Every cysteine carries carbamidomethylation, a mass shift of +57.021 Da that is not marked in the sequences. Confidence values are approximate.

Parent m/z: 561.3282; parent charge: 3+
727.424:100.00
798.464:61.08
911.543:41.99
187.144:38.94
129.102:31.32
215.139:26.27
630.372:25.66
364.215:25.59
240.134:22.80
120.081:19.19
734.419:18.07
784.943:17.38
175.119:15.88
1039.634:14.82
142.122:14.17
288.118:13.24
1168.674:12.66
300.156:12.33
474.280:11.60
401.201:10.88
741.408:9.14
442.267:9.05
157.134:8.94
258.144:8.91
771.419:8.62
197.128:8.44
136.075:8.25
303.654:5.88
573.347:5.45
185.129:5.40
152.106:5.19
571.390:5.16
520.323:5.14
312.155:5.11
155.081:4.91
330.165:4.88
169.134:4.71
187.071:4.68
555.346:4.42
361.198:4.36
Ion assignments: y1 175.119, y2 361.198, y3 474.280, y4 573.347, y5 630.372, y6 727.424, y6^2 364.215, y7 798.464, y8 911.543, y9 1039.634, y9^2 520.323, y10 1168.674, y13^2 734.419, y14^2 784.943, b2 215.139, b3 330.165, b4 401.201, b7 771.419, b2-H2O 197.128, b3-H2O 312.155, a2 187.144, internal PG 155.081, internal AI-CO 157.134, internal AI 185.129, internal DA 187.071, internal EK-H2O 240.134, internal EK 258.144, internal TDA 288.118, internal DAI 300.156, internal AIEK 442.267
What it could be:
1. LTDAIEKIAPGVIWR, probability 99%
PTMs: none | Molecular formula: C78H128N20O21 | Calculated monoisotopic mass: 1680.9563 Da | Precursor mass error: +3.8 ppm | Bond coverage: 14 of 14 | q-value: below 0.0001 | Residues whose order the peaks leave open: none

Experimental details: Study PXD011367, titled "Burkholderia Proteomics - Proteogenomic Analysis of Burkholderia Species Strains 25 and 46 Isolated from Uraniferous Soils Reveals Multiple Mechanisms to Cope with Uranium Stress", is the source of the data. The sample derives from Burkholderia sp. H5.7(2011). Sample details: strain: SRS-46; genome: SAMN08567954; material: cells; treatment: uranyl nitrate; dose: 1000 µM uranium; time: 1 day; medium: 4 M medium with 0.04% yeast extract. Peptides were generated by digestion with trypsin. MS used: Q Exactive.